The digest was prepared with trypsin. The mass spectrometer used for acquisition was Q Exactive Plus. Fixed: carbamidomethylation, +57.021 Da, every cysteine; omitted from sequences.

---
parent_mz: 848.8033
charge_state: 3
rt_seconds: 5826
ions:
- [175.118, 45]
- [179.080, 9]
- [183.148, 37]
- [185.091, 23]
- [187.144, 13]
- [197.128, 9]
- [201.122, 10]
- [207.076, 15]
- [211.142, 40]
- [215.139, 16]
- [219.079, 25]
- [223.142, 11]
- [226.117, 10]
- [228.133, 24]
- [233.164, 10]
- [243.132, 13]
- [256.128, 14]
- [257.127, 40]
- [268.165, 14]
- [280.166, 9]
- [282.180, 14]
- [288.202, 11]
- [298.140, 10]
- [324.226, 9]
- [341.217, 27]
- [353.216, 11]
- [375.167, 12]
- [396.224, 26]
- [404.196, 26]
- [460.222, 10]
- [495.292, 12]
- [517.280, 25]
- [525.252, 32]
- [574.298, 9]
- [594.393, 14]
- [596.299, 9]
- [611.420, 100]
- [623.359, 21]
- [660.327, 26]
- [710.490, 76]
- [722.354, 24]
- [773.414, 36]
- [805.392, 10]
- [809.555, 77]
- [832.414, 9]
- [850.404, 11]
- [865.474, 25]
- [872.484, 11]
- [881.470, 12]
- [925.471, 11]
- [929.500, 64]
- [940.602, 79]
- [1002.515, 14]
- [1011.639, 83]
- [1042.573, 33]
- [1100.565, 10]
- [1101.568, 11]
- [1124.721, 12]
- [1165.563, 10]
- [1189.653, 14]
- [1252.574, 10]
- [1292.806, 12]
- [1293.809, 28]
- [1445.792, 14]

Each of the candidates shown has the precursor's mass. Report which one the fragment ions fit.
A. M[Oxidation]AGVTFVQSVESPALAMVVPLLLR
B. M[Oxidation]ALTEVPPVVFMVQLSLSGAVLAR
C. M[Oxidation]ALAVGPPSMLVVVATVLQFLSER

Answer: A

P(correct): 0.99
Annotation: y1 (175.118); y2 (288.202); y5 (611.420); y6 (710.490); y7 (809.555); y8 (940.602); y9 (1011.639); y10 (1124.721); y12 (1292.806); b2 (219.079); b4 (375.167); b7 (722.354); b8 (850.404); b11 (1165.563); b12 (1252.574); y5-NH3 (594.393); b8-H2O (832.414); PL-CO internal (183.148); SP internal (185.091); VP internal (197.128); VT internal (201.122); PL internal (211.142); VQ internal (228.133); SPA internal (256.128); PAL internal (282.180); PLL internal (324.226); PALA internal (353.216)